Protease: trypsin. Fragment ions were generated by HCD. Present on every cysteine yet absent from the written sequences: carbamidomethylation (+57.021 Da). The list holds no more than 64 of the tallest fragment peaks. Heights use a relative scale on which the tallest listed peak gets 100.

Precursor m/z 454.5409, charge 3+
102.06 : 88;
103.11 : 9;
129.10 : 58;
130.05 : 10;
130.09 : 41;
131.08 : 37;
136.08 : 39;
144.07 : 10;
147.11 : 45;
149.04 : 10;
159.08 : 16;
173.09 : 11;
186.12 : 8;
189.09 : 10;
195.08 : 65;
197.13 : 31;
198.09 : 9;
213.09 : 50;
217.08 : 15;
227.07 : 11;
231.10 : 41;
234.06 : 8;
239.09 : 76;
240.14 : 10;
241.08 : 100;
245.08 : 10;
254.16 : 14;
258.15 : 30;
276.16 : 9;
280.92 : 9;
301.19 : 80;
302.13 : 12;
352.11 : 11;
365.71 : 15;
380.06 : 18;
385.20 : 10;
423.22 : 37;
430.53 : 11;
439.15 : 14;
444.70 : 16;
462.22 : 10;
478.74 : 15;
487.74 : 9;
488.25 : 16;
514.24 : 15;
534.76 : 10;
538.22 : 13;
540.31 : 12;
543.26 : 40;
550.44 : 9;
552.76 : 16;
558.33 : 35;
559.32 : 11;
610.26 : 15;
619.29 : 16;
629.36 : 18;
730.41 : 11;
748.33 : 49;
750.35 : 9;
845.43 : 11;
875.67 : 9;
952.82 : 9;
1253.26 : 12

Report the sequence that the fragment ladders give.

Precursor at m/z 454.5409 and 3+, hence neutral mass 1360.601 Da.

y ions read from the C-terminal end; the starting point is water plus a proton (19.018):
y1 147.11: +128.09 = K
y3 301.19: +154.08 = possibly G + P
y5 558.33: +257.14 = possibly E + K, or R + T
y6 629.36: +71.03 = A
y7 730.41: +101.05 = T
y8 845.43: +115.02 = D
Remainder from the last y ion to MH+: 516.18 = residues left unassigned

Together the steps give <gap 516.18>DTA<gap 257.14><gap 154.08>K, with each open stretch written as its mass.

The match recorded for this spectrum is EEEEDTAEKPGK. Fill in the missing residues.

- EEEE: calculated 516.170, observed 516.18
- EK: calculated 257.138, observed 257.14
- PG: calculated 154.074, observed 154.08
The whole peptide comes to 1360.599 Da, against 1360.601 measured.

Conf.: very strong
Fragment matches:
ion	m/z
b2-H2O	241.08
a1	102.06
y3	301.19
y1-H2O	129.10
y1	147.11
y1-NH3	130.09
a2	231.10
y10-H2O++	543.26
y8++	423.22
y5	558.33
EK internal	258.15
y6	629.36
y9-H2O++	478.74
y7++	365.71
DT internal	217.08
y5-H2O	540.31
y8	845.43
ED-H2O internal	227.07
TA internal	173.09
y7	730.41
DT-CO internal	189.09
EK-H2O internal	240.14
ED internal	245.08
y9++	487.74
y2-H2O	186.12